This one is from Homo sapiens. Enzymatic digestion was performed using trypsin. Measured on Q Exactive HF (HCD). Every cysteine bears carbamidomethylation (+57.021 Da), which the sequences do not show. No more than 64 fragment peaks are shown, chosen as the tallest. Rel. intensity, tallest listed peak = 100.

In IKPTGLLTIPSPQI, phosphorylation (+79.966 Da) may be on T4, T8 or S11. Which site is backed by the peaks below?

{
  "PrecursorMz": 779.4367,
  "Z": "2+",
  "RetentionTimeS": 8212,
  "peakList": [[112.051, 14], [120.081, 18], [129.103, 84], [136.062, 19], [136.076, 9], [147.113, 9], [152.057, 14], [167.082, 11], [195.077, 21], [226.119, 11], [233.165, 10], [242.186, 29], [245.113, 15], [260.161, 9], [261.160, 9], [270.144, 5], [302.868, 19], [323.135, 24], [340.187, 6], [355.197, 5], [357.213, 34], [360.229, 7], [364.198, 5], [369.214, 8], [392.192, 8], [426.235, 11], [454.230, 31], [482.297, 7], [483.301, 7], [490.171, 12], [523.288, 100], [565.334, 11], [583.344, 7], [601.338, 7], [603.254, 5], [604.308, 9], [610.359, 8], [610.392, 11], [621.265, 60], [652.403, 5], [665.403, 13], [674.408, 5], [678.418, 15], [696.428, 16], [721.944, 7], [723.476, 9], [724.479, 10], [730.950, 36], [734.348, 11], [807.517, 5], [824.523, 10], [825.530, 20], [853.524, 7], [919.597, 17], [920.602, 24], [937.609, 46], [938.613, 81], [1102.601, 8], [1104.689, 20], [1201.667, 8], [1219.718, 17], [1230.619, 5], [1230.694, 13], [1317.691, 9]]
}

ion(s): y5 at 621.265, y6 at 734.348 and b9 at 937.609 | fits: S11 | does not fit: T8. y5 at 621.265, y6 at 734.348 and b9 at 937.609 can be matched with the modification on S11, but not with it on T4. Modified at S11: IKPTGLLTIPS(+79.97)PQI.

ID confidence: 99%
Annotation:
523.29	y5-H3PO4
621.27	y5
937.61	b9
357.21	y3
242.19	b2
919.60	b9-H2O
490.17	int(PS(+79.97)PQ)
426.24	y4-H3PO4
734.35	y6
610.39	b6
824.52	b8
260.16	y2
723.48	b7
1201.67	b11
369.21	int(PTGL)
583.34	int(PTGLLT)
482.30	int(PTGLL)
601.34	b11²⁺
340.19	y3-NH3
603.25	y5-H2O